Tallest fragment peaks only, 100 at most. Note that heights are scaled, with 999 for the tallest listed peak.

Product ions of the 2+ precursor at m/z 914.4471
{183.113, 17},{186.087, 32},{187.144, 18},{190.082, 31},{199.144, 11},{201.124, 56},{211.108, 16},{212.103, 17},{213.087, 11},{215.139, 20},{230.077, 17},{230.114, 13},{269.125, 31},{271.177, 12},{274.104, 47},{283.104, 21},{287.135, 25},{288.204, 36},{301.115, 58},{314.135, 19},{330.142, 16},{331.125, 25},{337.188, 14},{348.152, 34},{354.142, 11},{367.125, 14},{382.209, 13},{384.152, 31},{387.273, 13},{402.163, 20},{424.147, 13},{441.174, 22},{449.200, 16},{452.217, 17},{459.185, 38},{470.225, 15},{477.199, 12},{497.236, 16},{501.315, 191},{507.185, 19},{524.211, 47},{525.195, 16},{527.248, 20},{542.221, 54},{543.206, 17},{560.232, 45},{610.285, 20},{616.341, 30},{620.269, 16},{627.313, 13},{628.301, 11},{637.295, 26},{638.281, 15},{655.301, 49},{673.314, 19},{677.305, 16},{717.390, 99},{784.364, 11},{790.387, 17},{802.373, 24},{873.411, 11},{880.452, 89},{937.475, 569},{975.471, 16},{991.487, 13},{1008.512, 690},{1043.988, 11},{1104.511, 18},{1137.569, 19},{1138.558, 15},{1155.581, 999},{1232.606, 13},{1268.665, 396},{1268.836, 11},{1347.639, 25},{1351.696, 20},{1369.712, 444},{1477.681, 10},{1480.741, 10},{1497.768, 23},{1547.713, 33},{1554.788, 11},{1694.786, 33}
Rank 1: SADGQTLFAGYTDNVIR
Match probability: 99%
Precursor mass error: -0.1 ppm; Bonds covered: 13 of 16; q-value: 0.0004; From protein: Small ribosomal subunit protein RACK1 (ASC1, P38011); Neutral mass: 1826.880 Da; Peptide ends: one end was not made by the enzyme
What each peak is: y(2) at 288.204 | y(3) at 387.273 | y(4) at 501.315 | y(5) at 616.341 | y(6) at 717.390 | y(7) at 880.452 | y(8) at 937.475 | y(9) at 1008.512 | y(10) at 1155.581 | y(11) at 1268.665 | y(12) at 1369.712 | y(13) at 1497.768 | y(14) at 1554.788 | b(3) at 274.104 | b(4) at 331.125 | b(5) at 459.185 | b(6) at 560.232 | b(7) at 673.314 | y(2)-17 at 271.177 | y(9)-17 at 991.487 | y(10)-18 at 1137.569 | y(10)-17 at 1138.558 | y(12)-18 at 1351.696 | y(13)-17 at 1480.741 | b(5)-18 at 441.174 | b(6)-18 at 542.221 | b(6)-17 at 543.206 | b(7)-18 at 655.301 | b(8)-18 at 802.373 | b(9)-18 at 873.411 | int. GQ at 186.087 | int. TL-28 at 187.144 | int. QT-18 at 212.103 | int. TL at 215.139 | int. DN at 230.077 | int. QT at 230.114 | int. GQT-18 at 269.125 | int. GQT at 287.135 | int. DGQ at 301.115 | int. DGQT at 402.163

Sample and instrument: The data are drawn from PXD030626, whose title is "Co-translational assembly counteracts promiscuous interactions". Taxon: Saccharomyces cerevisiae. Sample details: material: affinity pull-down eluate. Proteins were cut into peptides with trypsin. The experiment used Orbitrap Fusion Lumos as its mass spectrometer. These are deconvoluted peaks, so an ion of higher charge, the precursor included, can appear at its 1+ m/z.